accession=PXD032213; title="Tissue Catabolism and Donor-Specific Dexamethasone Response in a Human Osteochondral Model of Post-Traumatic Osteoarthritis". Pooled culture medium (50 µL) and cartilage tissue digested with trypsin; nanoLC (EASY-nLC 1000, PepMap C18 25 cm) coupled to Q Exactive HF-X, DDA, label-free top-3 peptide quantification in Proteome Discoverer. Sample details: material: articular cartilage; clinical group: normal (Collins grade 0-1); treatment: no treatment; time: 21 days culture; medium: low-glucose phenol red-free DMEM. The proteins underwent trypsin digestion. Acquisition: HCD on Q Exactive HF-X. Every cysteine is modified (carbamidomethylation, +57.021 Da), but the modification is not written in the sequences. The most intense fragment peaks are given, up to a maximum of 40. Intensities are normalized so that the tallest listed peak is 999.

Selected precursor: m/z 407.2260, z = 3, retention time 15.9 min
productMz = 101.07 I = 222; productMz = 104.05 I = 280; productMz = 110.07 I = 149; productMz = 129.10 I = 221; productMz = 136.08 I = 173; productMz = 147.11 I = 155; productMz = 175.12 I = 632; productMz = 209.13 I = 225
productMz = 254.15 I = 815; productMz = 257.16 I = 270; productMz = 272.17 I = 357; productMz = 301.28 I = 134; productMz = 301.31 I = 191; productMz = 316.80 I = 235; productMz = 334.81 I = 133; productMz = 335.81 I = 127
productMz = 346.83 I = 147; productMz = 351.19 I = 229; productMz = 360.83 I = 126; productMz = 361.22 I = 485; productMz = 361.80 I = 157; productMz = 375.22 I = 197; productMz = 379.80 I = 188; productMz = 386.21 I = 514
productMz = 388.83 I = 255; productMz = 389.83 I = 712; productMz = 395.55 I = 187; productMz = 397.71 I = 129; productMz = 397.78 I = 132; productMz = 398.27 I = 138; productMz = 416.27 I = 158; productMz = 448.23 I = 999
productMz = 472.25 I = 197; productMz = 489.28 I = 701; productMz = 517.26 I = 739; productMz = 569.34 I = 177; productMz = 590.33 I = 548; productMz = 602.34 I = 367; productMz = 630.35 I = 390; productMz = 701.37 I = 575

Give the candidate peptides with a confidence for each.
1) RQTMLTQSVR: firm, 99%

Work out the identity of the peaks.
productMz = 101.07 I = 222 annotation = imm Q; productMz = 104.05 I = 280 annotation = imm M; productMz = 110.07 I = 149 annotation = ?; productMz = 129.10 I = 221 annotation = ?; productMz = 136.08 I = 173 annotation = ?; productMz = 147.11 I = 155 annotation = ?; productMz = 175.12 I = 632 annotation = y1; productMz = 209.13 I = 225 annotation = ?
productMz = 254.15 I = 815 annotation = ?; productMz = 257.16 I = 270 annotation = y2-17; productMz = 272.17 I = 357 annotation = ?; productMz = 301.28 I = 134 annotation = ?; productMz = 301.31 I = 191 annotation = ?; productMz = 316.80 I = 235 annotation = ?; productMz = 334.81 I = 133 annotation = ?; productMz = 335.81 I = 127 annotation = ?
productMz = 346.83 I = 147 annotation = ?; productMz = 351.19 I = 229 annotation = ?; productMz = 360.83 I = 126 annotation = ?; productMz = 361.22 I = 485 annotation = y3; productMz = 361.80 I = 157 annotation = ?; productMz = 375.22 I = 197 annotation = ?; productMz = 379.80 I = 188 annotation = ?; productMz = 386.21 I = 514 annotation = b3
productMz = 388.83 I = 255 annotation = ?; productMz = 389.83 I = 712 annotation = ?; productMz = 395.55 I = 187 annotation = ?; productMz = 397.71 I = 129 annotation = ?; productMz = 397.78 I = 132 annotation = ?; productMz = 398.27 I = 138 annotation = ?; productMz = 416.27 I = 158 annotation = ?; productMz = 448.23 I = 999 annotation = ?
productMz = 472.25 I = 197 annotation = y4-17; productMz = 489.28 I = 701 annotation = y4; productMz = 517.26 I = 739 annotation = b4; productMz = 569.34 I = 177 annotation = ?; productMz = 590.33 I = 548 annotation = y5; productMz = 602.34 I = 367 annotation = ?; productMz = 630.35 I = 390 annotation = ?; productMz = 701.37 I = 575 annotation = ?

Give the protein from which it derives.
Cartilage intermediate layer protein 1 (CILP, O75339), residues 22 to 31.

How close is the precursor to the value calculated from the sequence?
Compared with the calculated m/z (407.2240), the error amounts to +4.8 ppm.